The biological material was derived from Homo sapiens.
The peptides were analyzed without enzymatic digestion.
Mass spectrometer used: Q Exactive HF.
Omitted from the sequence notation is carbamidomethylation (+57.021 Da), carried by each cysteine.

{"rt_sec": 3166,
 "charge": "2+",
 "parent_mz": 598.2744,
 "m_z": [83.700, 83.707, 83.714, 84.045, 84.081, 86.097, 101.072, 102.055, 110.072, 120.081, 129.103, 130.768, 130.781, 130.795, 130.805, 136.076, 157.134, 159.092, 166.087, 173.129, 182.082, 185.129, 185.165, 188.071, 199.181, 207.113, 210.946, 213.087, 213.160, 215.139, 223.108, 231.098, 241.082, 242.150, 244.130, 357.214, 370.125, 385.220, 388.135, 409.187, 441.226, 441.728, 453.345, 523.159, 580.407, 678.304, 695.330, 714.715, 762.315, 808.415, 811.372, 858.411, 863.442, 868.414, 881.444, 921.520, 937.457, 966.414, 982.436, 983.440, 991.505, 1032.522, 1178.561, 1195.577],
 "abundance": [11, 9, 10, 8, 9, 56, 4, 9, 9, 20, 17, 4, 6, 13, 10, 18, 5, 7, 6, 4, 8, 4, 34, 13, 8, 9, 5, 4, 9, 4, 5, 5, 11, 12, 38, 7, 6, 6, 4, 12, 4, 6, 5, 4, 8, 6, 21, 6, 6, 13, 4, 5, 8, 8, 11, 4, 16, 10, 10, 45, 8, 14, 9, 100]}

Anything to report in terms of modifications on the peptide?
No modification to report.

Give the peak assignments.
166.09 y1 +F, 695.33 y5, 808.42 y6 +I, 937.46 y7 +E, 388.14 b3 +EEE, 678.30 y5-17, 241.08 b2-18, 370.13 b3-18, 102.06 a1, 231.10 a2, 84.05 Imm-E-18, 86.10 Imm-L/I, 101.07 Imm-Q, 120.08 Imm-F

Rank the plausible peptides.
EEEIMRNQF (0.99)

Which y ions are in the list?
y1, y5, y6 and y7.

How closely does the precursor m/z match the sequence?
Theory gives m/z 598.2742; the error is then +0.3 ppm.

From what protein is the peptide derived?
Pre-mRNA-splicing factor SYF1 (XAB2, Q9HCS7), residues 25 to 33.

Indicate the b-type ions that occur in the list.
b3.